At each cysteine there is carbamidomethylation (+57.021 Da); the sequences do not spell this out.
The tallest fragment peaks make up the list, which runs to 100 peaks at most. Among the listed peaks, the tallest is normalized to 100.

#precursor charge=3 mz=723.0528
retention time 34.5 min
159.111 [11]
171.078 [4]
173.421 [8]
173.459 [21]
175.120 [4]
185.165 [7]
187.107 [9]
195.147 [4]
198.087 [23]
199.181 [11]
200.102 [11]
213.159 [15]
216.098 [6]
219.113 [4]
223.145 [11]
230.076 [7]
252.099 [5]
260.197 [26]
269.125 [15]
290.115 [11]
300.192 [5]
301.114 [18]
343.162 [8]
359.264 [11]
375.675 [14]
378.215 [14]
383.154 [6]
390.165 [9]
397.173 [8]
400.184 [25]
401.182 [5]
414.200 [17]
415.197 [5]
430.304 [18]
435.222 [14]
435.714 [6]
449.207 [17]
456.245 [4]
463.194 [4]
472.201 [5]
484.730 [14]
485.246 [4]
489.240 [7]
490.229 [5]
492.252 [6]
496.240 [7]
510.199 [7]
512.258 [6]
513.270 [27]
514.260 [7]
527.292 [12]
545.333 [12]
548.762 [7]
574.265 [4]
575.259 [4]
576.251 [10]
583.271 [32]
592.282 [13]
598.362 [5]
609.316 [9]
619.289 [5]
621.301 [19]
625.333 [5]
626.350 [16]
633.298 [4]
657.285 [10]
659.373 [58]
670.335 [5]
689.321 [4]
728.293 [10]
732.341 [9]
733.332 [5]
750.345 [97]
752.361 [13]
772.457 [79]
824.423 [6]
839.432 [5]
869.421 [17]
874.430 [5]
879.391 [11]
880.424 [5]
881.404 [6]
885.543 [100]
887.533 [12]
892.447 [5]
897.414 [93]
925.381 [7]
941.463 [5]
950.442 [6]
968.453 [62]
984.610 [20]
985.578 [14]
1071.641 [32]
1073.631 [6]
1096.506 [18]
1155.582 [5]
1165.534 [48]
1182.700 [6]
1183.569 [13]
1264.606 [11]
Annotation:
m/z 260.197: y2 +LK
m/z 359.264: y3 +V
m/z 430.304: y4 +A
m/z 545.333: y5 +D
m/z 659.373: y6 +N
m/z 772.457: y7 +I
m/z 885.543: y8 +L
m/z 984.610: y9 +V
m/z 1071.641: y10 +S
m/z 378.215: b3 +(+42.01)-VVH
m/z 492.252: b5 +GG
m/z 621.301: b6 +E
m/z 750.345: b7 +E
m/z 375.675: b7(2+)
m/z 897.414: b8 +F
m/z 449.207: b8(2+)
m/z 968.453: b9 +A
m/z 484.730: b9(2+)
m/z 1096.506: b10 +Q
m/z 548.762: b10(2+)
m/z 869.421: b16(2+)
m/z 223.145: b2-H2O
m/z 732.341: b7-H2O
m/z 879.391: b8-H2O
m/z 950.442: b9-H2O
m/z 1165.534: b11-H2O
m/z 583.271: b11-H2O(2+)
m/z 1264.606: b12-H2O
m/z 633.298: b12-NH3(2+)
m/z 213.159: a2
m/z 159.111: internal SV-CO
m/z 187.107: internal SV
m/z 198.087: internal QS-H2O
m/z 200.102: internal AQ
m/z 216.098: internal QS
m/z 219.113: internal FA
m/z 230.076: internal ND
m/z 300.192: internal SVL
m/z 301.114: internal NDA
m/z 343.162: internal IND
m/z 400.184: internal NDAV
m/z 414.200: internal INDA
m/z 456.245: internal LIND
Leading candidate: (+42.01)-VVHGGEEFAQSVLINDAVLK, 60%
Measured neutral mass: 2166.137 Da

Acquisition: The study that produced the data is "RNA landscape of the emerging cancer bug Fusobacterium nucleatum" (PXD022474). Material from Fusobacterium nucleatum subsp. nucleatum ATCC 23726 was analysed. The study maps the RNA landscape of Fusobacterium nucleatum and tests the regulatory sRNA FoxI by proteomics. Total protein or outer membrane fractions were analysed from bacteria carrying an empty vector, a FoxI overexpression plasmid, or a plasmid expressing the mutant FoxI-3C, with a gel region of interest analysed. Proteins alkylated, acetone precipitated and trypsin digested; peptides desalted and analysed by nano LC-MS/MS on an Orbitrap Fusion with PicoView ion source. The protease here was trypsin. Acquisition details: instrument Orbitrap Fusion, fragmentation HCD.